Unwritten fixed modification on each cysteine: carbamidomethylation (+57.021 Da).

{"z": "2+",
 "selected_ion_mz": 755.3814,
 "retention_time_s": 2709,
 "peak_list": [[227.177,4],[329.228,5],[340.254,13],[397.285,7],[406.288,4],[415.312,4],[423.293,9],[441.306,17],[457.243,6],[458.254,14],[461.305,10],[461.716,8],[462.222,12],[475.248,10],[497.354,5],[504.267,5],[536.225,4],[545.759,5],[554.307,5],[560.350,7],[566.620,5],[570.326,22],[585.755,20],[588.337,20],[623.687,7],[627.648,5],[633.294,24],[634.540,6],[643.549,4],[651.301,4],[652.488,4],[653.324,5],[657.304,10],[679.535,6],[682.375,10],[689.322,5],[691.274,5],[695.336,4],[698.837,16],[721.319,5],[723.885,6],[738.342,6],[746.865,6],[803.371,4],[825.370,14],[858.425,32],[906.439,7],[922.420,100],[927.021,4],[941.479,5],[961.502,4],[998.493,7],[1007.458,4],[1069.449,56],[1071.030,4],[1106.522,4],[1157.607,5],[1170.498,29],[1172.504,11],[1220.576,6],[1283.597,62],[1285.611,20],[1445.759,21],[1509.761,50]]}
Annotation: 504.27 = y4, 651.30 = y5, 738.34 = y6, 825.37 = y7, 922.42 = y8, 461.72 = y8^2, 1069.45 = y9, 1170.50 = y10, 585.76 = y10^2, 1283.60 = y11, 698.84 = y12^2, 227.18 = b2, 340.25 = b3, 441.31 = b4, 588.34 = b5, 633.29 = y5-H2O, 721.32 = y6-NH3, 858.43 = y8-CH4SO, 423.29 = b4-H2O, 570.33 = b5-H2O, 746.87 = precursor-NH3^2, 1509.76 = precursor
Leading candidate: LILTM[Oxidation]PSSM[Oxidation]SIER
Estimated probability: 99%
Modifications: oxidation on M5 and oxidation on M9
Formula: C63H112N16O22S2
Theoretical neutral mass: 1508.7579 Da
Mass error: -6.4 ppm
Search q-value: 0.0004
Residues whose order the peaks leave open: S10-R13

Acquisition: Enzymatic digestion was performed using trypsin. Which instrument? timsTOF Pro.